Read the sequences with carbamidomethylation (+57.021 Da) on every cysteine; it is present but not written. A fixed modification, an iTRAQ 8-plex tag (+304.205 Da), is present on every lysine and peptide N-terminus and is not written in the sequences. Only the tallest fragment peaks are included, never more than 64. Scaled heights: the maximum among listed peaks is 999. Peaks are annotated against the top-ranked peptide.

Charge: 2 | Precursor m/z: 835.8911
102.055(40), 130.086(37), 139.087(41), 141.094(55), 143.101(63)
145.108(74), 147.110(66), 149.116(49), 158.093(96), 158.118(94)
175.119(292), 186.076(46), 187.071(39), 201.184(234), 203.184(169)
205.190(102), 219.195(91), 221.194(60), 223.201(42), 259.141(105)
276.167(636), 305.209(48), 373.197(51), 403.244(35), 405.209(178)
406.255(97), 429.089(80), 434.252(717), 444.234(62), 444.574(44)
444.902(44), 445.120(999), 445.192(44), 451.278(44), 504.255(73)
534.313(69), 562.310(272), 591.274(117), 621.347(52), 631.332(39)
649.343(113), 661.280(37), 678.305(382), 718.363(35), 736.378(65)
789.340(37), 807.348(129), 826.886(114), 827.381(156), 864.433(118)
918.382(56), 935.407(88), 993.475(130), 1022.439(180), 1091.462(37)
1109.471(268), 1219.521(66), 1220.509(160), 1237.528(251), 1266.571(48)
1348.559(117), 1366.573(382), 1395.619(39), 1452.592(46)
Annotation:
* 175.119 = y1 +R
* 276.167 = y2 +T
* 405.209 = y3 +E
* 591.274 = y5 +GE
* 678.305 = y6 +S
* 807.348 = y7 +E
* 935.407 = y8 +Q
* 1022.439 = y9 +S
* 1109.471 = y10 +S
* 1237.528 = y11 +Q
* 434.252 = b1 +E
* 562.310 = b2 +Q
* 649.343 = b3 +S
* 736.378 = b4 +S
* 864.433 = b5 +Q
* 993.475 = b6 +E
* 1266.571 = b9 +SGE
* 1395.619 = b10 +E
* 158.093 = y1-NH3
* 259.141 = y2-NH3
* 661.280 = y6-NH3
* 789.340 = y7-H2O
* 918.382 = y8-NH3
* 1091.462 = y10-H2O
* 1219.521 = y11-H2O
* 1220.509 = y11-NH3
* 631.332 = b3-H2O
* 718.363 = b4-H2O
* 621.347 = a3
* 826.886 = precursor-H2O^2
* 827.381 = precursor-NH3^2
* 187.071 = int. GE
* 102.055 = imm E
* 305.209 = whole tag
Proposed peptides: {"EQSSQESGEETR": "99%"}
Monoisotopic mass: 1669.7698 Da | Matched intensity: 60% | Bond coverage: 10 of 11

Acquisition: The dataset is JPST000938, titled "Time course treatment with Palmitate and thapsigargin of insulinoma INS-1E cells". Sample origin: Rattus rattus. Conditions of this sample: material: INS-1E insulinoma cells; strain: INS-1E. Proteolytic enzyme: trypsin. For these measurements the instrument was LTQ Orbitrap Velos and fragmentation was done by HCD.